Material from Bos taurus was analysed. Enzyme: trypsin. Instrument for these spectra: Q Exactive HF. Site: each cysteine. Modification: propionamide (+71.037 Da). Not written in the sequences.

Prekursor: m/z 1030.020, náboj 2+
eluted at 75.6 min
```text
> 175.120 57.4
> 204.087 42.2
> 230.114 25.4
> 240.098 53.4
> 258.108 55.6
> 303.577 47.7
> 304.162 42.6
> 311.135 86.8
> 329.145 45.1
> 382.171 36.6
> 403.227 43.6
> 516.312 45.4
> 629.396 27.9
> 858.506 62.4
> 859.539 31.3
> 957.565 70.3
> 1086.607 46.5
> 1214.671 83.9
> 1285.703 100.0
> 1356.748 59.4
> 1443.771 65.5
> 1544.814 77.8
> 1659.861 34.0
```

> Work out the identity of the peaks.
1285.703 [y11] | 311.135 [b3-H2O] | 1214.671 [y10] | 1544.814 [y14] | 957.565 [y8] | 1443.771 [y13] | 858.506 [y7] | 1356.748 [y12] | 175.120 [y1] | 258.108 [b2] | 240.098 [b2-H2O] | 1086.607 [y9] | 516.312 [y4] | 329.145 [b3] | 403.227 [y3] | 304.162 [y2] | 382.171 [b4-H2O] | 1659.861 [y15] | 629.396 [y5] | 230.114 [a2]

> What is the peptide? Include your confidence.
#1 EQAADTSAAQEVTQLLVER: 0.99

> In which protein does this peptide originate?
AP-3 complex subunit delta-1 (AP3D1, Q865S1), residues 538 to 556.

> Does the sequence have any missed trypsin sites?
None were missed.